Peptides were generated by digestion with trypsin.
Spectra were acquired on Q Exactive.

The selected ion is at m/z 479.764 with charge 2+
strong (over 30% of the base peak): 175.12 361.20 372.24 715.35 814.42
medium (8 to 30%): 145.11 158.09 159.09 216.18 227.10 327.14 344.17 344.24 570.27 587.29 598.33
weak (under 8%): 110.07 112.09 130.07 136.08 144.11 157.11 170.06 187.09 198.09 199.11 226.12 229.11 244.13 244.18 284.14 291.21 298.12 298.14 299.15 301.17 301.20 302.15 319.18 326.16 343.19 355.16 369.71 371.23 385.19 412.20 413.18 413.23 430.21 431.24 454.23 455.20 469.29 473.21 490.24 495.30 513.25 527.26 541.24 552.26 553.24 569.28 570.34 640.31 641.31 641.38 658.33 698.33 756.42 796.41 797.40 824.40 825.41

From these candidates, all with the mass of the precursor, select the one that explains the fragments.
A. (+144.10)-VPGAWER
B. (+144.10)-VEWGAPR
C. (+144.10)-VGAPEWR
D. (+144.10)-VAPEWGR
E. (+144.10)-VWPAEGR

It's C: (+144.10)-VGAPEWR.

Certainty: confident, 99%
Fragment matches:
* 175.12 = y1 +R
* 361.20 = y2 +W
* 490.24 = y3 +E
* 587.29 = y4 +P
* 658.33 = y5 +A
* 715.35 = y6 +G
* 244.18 = b1 +(+144.10)-V
* 301.20 = b2 +G
* 372.24 = b3 +A
* 469.29 = b4 +P
* 598.33 = b5 +E
* 157.11 = y1-H2O
* 158.09 = y1-NH3
* 343.19 = y2-H2O
* 344.17 = y2-NH3
* 473.21 = y3-NH3
* 569.28 = y4-H2O
* 570.27 = y4-NH3
* 641.31 = y5-NH3
* 698.33 = y6-NH3
* 216.18 = a1
* 344.24 = a3
* 570.34 = a5
* 199.11 = int. PE-CO
* 226.12 = int. GAP
* 227.10 = int. PE
* 298.14 = int. APE
* 355.16 = int. GAPE
* 413.18 = int. PEW
* 112.09 = immonium R-NH3
* 159.09 = immonium W
* 145.11 = whole tag